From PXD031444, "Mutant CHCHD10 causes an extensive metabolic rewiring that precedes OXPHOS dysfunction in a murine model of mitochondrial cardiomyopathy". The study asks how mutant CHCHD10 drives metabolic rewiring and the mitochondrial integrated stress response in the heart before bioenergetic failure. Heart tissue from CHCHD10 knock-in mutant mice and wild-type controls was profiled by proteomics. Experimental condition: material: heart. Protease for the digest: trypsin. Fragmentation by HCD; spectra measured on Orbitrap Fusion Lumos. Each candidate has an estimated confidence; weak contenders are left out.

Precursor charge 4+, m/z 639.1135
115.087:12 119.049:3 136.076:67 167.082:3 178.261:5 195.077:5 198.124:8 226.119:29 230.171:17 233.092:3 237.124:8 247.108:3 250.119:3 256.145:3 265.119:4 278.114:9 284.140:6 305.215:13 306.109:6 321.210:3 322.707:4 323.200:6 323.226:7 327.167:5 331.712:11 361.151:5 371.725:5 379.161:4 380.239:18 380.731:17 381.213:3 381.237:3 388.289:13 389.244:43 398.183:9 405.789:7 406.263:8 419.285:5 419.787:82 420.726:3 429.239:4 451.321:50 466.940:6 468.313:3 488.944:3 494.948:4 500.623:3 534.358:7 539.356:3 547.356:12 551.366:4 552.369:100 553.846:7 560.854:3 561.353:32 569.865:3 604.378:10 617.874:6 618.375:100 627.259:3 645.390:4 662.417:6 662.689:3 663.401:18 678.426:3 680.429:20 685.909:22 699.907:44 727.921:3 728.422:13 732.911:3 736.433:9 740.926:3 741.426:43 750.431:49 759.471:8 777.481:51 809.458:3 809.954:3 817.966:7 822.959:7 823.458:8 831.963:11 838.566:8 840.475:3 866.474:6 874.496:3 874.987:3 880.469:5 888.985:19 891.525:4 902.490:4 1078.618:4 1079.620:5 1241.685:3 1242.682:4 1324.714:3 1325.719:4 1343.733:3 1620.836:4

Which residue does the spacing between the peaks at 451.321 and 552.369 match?
Observed difference: 101.048. Matching residue: threonine (T). Residue mass: 101.048.

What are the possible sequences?
#1 [TMTpro]-TK[TMTpro]PWNYTYNPQTK[TMTpro] - 99%

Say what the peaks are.
451.32  y1
552.37  y2
680.43  y3
777.48  y4
389.24  y4^2
891.53  y5
406.26  b1
838.57  b2
419.79  b2^2
468.31  b3^2
561.35  b4^2
618.38  b5^2
699.91  b6^2
750.43  b7^2
831.96  b8^2
888.99  b9^2
534.36  y2-18
662.42  y3-18
663.40  y3-17
331.71  y3-18^2
759.47  y4-18
380.24  y4-18^2
380.73  y4-17^2
874.50  y5-17
741.43  b7-18^2
822.96  b8-18^2
880.47  b9-17^2
198.12  int(PQ-28)
226.12  int(PQ)
237.12  int(YT-28)
247.11  int(YT-18)
250.12  int(NY-28)
256.15  int(PW-28)
265.12  int(YT)
278.11  int(NY)
284.14  int(PW)
327.17  int(PQT)
361.15  int(NYT-18)
379.16  int(NYT)
398.18  int(PWN)
136.08  Imm-Y
305.22  cleaved tag
823.46  b8-18^2 iso1

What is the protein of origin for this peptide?
Glycogenin-1 (Gyg1, Q9R062), residues 217 to 229.

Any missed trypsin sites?
Missed sites: 0.

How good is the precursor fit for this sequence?
theoretical_mz=639.1125; error=+1.6 ppm.

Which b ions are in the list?
b1, b2, b3, b4, b5, b6, b7, b8 and b9.